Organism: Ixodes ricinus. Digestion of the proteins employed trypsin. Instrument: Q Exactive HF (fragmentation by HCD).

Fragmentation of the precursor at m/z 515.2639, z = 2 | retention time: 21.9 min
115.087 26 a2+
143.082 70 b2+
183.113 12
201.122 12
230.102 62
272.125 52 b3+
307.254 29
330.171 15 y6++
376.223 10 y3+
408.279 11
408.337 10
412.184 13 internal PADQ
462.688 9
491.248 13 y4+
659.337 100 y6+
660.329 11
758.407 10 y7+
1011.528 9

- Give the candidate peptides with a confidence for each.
  1. AAEVPADQTK (confidence 0.99)

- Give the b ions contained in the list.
  b2 and b3.

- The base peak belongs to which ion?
  Ion y6+ is the peak at m/z 659.337: the last 6 residues (PADQTK), charge 1+.

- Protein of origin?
  Putative bent (V5I5V1), residues 146 to 155.